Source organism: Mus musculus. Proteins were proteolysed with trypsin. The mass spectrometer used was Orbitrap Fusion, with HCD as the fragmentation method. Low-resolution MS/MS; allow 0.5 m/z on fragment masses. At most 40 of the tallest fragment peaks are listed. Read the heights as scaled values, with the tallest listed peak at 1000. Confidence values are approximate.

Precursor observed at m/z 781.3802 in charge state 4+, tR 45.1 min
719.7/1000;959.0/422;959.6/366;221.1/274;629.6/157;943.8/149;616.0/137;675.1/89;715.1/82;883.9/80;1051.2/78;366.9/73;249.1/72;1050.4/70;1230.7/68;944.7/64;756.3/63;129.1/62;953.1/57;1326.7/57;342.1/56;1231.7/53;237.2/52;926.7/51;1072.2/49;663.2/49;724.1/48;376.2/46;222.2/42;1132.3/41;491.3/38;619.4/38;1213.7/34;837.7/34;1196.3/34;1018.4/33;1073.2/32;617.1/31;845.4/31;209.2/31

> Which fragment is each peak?
y(4) 376.2, y(5) 491.3, y(12) 1230.7, y(12)^2+ 616.0, y(16)^2+ 837.7, y(18)^2+ 943.8, y(18)^3+ 629.6, y(19)^3+ 663.2, y(21)^2+ 1132.3, y(26)^3+ 926.7, y(27)^3+ 959.0, b(2) 249.1, y(12)-NH3 1213.7, a(2) 221.1

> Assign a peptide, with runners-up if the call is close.
TFPEDAAKEFTPDEVSKPTANDIKDGGSR
Posterior probability: 0.99
Other contenders: n/a

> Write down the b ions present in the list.
b2.

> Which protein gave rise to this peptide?
Ubiquitin carboxyl-terminal hydrolase 54 (Usp54, Q8BL06), residues 546 to 574.